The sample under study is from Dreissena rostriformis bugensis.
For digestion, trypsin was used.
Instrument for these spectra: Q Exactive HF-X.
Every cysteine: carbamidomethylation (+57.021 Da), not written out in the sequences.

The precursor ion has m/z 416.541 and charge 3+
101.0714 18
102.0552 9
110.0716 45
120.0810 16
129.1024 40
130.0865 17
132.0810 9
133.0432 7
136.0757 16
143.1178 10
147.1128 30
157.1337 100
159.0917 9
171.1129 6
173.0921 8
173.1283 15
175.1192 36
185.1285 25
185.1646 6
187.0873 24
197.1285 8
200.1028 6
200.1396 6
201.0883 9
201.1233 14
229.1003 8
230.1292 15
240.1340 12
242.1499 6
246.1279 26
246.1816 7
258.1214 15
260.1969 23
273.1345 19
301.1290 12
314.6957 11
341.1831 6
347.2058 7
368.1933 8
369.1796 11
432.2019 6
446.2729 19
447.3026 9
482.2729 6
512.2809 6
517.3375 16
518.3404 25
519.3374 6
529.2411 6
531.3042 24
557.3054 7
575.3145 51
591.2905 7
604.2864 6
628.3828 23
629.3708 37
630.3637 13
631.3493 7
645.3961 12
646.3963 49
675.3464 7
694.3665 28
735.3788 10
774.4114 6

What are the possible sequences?
CIAEVYHEVK
Probability correct: 99%

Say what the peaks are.
mz,ion
102.0552,Imm-E
110.0716,Imm-H
129.1024,y1-H2O
130.0865,y1-NH3
133.0432,a1
136.0757,Imm-Y
147.1128,y1
246.1279,a2
246.1816,y2
512.2809,y4
675.3464,y5
774.4114,y6

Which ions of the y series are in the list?
y1, y2, y4, y5 and y6.

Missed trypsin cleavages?
No, none.

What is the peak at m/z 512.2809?
Assignment for m/z 512.2809: y4, i.e. the last 4 residues (HEVK), charge 1+.

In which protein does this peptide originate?
MAGUK p55 subfamily member 6 (DPMN_188055, A0A9D4DQ46, Dreissena polymorpha), residues 78 to 87.